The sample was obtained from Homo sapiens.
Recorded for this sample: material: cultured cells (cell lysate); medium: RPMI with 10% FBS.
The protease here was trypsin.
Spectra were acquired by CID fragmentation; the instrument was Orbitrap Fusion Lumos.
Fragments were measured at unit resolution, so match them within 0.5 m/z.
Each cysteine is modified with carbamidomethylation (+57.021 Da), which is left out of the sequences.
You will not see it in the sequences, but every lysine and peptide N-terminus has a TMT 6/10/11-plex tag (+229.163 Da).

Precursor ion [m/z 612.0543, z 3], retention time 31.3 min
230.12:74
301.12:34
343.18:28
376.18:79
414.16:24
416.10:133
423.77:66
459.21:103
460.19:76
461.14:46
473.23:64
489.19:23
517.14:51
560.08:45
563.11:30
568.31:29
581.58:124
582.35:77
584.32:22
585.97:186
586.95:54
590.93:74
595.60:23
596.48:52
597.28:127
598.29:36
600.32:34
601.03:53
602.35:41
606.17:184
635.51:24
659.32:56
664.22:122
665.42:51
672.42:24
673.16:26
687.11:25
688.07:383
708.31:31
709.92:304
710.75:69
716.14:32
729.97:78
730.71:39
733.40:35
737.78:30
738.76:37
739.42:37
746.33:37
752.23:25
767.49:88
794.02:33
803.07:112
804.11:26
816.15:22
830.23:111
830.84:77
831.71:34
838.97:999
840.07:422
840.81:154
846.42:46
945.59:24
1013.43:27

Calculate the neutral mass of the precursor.
Subtract 1.00728 from the m/z and multiply the result by 3: 1833.141 Da.

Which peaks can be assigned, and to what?
  376.18 y1 +K
  733.40 y2 +K
  846.42 y3 +L
  945.59 y4 +V
  585.97 y6(2+) +PQ
  659.32 y7(2+) +F
  709.92 y8(2+) +T
  767.49 y9(2+) +D
  301.12 b1 +A
  416.10 b2 +D
  517.14 b3 +T
  664.22 b4 +F
  729.97 b9(2+)
  489.19 a3
  606.17 p-H2O(3+)
  665.42 b4 iso1

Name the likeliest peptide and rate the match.
ADTFPQVLKK 99%

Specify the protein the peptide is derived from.
3'-5' exoribonuclease 1 (ERI1, Q8IV48), residues 200 to 209.

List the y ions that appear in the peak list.
y1, y2, y3, y4, y6, y7, y8 and y9.